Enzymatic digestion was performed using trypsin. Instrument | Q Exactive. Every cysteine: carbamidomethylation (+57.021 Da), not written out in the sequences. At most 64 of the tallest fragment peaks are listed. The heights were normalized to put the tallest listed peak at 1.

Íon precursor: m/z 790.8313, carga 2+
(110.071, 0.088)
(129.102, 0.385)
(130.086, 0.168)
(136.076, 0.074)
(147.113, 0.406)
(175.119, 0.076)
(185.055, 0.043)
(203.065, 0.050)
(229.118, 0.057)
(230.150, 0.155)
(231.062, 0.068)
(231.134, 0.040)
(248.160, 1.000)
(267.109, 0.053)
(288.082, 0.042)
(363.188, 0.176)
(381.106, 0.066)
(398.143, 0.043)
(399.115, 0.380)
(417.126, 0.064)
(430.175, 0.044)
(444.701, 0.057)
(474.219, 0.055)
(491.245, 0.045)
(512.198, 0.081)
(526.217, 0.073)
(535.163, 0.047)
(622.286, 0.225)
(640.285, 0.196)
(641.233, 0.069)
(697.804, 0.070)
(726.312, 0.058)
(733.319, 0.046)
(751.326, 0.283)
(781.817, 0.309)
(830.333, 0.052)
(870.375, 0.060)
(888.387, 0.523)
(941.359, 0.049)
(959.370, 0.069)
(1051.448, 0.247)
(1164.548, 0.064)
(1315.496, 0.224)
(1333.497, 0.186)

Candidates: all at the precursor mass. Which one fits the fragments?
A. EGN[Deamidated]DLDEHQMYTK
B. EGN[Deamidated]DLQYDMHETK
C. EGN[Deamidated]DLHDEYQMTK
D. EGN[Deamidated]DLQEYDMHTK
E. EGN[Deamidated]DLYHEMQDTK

Option E. The b and y ions that match come to 9 for A, 9 for B, 9 for C, 9 for D and 17 for E.

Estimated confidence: high, 99%
Peak assignments: 147.113 = y1+, 248.160 = y2+, 363.188 = y3+, 491.245 = y4+, 622.286 = y5+, 751.326 = y6+, 888.387 = y7+, 444.701 = y7++, 1051.448 = y8+, 1164.548 = y9+, 640.285 = y10++, 697.804 = y11++, 726.312 = y12++, 417.126 = b4+, 830.333 = b7+, 959.370 = b8+, 1333.497 = b11+, 129.102 = y1-H2O+, 130.086 = y1-NH3+, 230.150 = y2-H2O+, 231.134 = y2-NH3+, 474.219 = y4-NH3+, 733.319 = y6-H2O+, 870.375 = y7-H2O+, 399.115 = b4-H2O+, 512.198 = b5-H2O+, 941.359 = b8-H2O+, 1315.496 = b11-H2O+, 781.817 = prec-H2O++, 203.065 = N[Deamidated]D-CO internal, 229.118 = DL internal, 231.062 = N[Deamidated]D internal, 267.109 = HE internal, 288.082 = GN[Deamidated]D internal, 430.175 = YHE internal, 110.071 = immonium H, 136.076 = immonium Y